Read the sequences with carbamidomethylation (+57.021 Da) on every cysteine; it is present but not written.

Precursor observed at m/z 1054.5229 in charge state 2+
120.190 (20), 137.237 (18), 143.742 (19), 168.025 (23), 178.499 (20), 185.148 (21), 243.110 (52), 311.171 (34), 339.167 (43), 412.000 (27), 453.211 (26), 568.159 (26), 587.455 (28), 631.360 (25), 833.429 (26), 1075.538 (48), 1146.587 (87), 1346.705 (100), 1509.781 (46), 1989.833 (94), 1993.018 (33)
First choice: QNIDQYSLAELSEEDLIK
P(correct): 90%
Intensity explained: 52%
From protein: Uncharacterized protein LOC113504411 (LOC113504411, A0A7E5WP33)
Residues: 42-59
Protein's organism: Trichoplusia ni
Observed mass: 2107.031 Da
Stretches of unproven order: Q1-N2, I3-Q5, S7-L8, E10-L11, S12-K18
Fragment matches:
120.190 20 ?
137.237 18 ?
143.742 19 ?
168.025 23 ?
178.499 20 ?
185.148 21 ?
243.110 52 b2
311.171 34 ?
339.167 43 b3-NH3
412.000 27 ?
453.211 26 b4-H2O
568.159 26 ?
587.455 28 ?
631.360 25 ?
833.429 26 y7
1075.538 48 y9
1146.587 87 y10
1346.705 100 y12
1509.781 46 y13
1989.833 94 ?
1993.018 33 ?

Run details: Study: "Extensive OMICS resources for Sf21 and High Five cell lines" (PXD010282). Species listed for the study: Spodoptera frugiperda and Trichoplusia ni. Experimental condition: strain: High Five; material: cells; extract: tryptic peptides, high pH reversed-phase prefractionated; method: MaxQuant Andromeda peak list, HCD FTMS. Proteolysis was carried out with trypsin. The software merged each recognised isotope cluster into one peak at charge 1.